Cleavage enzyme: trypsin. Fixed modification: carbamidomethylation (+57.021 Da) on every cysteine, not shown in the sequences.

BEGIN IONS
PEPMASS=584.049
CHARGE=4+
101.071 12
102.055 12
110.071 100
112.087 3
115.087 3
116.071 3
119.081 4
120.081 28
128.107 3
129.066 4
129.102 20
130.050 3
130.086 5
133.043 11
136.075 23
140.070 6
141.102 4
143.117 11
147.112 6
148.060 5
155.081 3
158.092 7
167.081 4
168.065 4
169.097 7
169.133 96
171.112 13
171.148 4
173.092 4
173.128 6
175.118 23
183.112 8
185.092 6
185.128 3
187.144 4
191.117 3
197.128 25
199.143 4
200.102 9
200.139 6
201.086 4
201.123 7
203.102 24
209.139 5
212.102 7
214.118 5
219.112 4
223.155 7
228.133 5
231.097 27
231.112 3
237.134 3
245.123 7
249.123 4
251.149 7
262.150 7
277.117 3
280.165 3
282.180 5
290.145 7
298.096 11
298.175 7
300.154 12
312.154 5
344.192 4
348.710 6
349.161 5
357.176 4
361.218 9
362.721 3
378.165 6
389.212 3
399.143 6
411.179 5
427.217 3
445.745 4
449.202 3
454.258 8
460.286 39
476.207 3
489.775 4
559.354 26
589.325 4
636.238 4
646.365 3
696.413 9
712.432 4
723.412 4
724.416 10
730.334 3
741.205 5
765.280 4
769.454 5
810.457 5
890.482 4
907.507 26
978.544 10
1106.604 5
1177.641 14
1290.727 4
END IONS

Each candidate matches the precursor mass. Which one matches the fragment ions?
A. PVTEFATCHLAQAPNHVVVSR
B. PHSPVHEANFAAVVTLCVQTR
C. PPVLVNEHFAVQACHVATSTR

Answer: A

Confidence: confident, 99%
Assignments:
110.071	Imm-H
169.133	a2
460.286	y4
120.081	Imm-F
231.097	internal-TE
907.507	y8
559.354	y5
197.128	b2
203.102	internal-TE-CO
175.118	y1
1177.641	y11
102.055	Imm-E
101.071	Imm-Q
133.043	Imm-C(cam)
298.096	internal-CH
978.544	y9
361.218	y3
696.413	y6
200.102	internal-AQ
183.112	internal-VT-H2O
454.258	y8^2
201.123	internal-VT
251.149	internal-HL
245.123	y2-NH3
223.155	internal-HL-CO
262.150	y2
158.092	y1-NH3
169.097	internal-AP
298.175	b3
212.102	internal-PN
378.165	internal-TEF
348.710	y6^2
173.128	internal-VT-CO
399.143	internal-TCH
810.457	y7
1106.604	y10
209.139	internal-HV-CO
349.161	internal-PNH
411.179	internal-CHL
489.775	y9^2
219.112	internal-FA
1290.727	y12
589.325	y11^2
445.745	y8-NH3^2
249.123	internal-EF-CO
171.148	internal-VV-CO
141.102	internal-AP-CO
173.092	internal-AT
199.143	internal-VV
890.482	y8-NH3
344.192	y3-NH3
191.117	internal-FA-CO
155.081	internal-AT-H2O
237.134	internal-HV
280.165	b3-H2O
112.087	Imm-R-NH3
185.128	internal-LA
646.365	internal-PNHVVV
427.217	b4
449.202	internal-TEFA
277.117	internal-EF